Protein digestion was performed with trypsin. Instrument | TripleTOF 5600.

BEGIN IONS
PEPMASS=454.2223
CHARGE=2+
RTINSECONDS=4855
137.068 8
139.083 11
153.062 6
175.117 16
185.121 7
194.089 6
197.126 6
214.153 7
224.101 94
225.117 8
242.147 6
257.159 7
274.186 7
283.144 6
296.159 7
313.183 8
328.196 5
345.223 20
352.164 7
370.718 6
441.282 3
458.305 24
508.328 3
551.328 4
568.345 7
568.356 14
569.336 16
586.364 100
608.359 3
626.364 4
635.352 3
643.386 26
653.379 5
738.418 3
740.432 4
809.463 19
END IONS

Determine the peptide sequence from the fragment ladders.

Precursor (2+) at m/z 454.2223: neutral mass 906.430 Da.

Series: y; read from: C-terminus; start: water plus a proton (19.018):
y1 175.117: +156.099 = R
y2 274.186: +99.069 = V
y3 345.223: +71.037 = A
y4 458.305: +113.082 = L/I
y5 586.364: +128.059 = Q
y6 643.386: +57.022 = G
y7 740.432: +97.046 = P
Beyond the last y ion, up to the whole peptide (MH+): 167.01 = S(+79.97)

It matches S[+79.9663]PGQLAVR, which is 906.432 Da by calculation. Note that the steps do not separate L from I.

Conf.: 99%
Assignments: y1 = 175.117, y2 = 274.186, y3 = 345.223, y4 = 458.305, y5 = 586.364, y6 = 643.386, y7 = 740.432, y7^2 = 370.718, y2-NH3 = 257.159, y3-NH3 = 328.196, y4-NH3 = 441.282, y5-NH3 = 569.336, y6-NH3 = 626.364, b3-H3PO4 = 224.101, b4-H3PO4 = 352.164, b7-H3PO4 = 635.352, internal QL-CO = 214.153, internal QL = 242.147, internal QLA = 313.183